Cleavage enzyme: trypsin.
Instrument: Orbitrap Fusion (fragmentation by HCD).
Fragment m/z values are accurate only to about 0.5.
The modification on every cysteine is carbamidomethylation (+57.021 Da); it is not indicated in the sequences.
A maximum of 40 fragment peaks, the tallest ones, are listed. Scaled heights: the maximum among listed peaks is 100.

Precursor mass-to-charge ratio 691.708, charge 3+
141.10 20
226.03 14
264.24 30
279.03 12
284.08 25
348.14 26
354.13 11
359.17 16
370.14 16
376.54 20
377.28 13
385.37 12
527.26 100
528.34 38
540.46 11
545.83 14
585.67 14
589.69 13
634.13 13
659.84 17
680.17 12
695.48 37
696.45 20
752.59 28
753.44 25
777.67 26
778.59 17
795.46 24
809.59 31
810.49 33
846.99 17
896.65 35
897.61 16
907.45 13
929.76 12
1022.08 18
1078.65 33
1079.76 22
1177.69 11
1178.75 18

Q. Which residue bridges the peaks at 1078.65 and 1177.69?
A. The residue matching the gap of 99.04 is valine (V), residue mass 99.07.

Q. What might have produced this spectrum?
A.
- ESIVRPLPEGVSGGPAPAPSR: 99%

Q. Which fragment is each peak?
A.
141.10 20 ?
226.03 14 ?
264.24 30 y5 2+
279.03 12 ?
284.08 25 ?
348.14 26 ?
354.13 11 ?
359.17 16 y3
370.14 16 ?
376.54 20 ?
377.28 13 ?
385.37 12 ?
527.26 100 y5
528.34 38 y5 isotope
540.46 11 ?
545.83 14 ?
585.67 14 ?
589.69 13 b11 2+
634.13 13 ?
659.84 17 ?
680.17 12 ?
695.48 37 y7
696.45 20 ?
752.59 28 y8
753.44 25 ?
777.67 26 b7-H2O
778.59 17 b7-H2O isotope
795.46 24 b7
809.59 31 y9
810.49 33 ?
846.99 17 ?
896.65 35 y10
897.61 16 y10 isotope
907.45 13 ?
929.76 12 ?
1022.08 18 ?
1078.65 33 b10
1079.76 22 b10 isotope
1177.69 11 b11
1178.75 18 ?

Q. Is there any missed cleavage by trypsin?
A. Zero missed sites.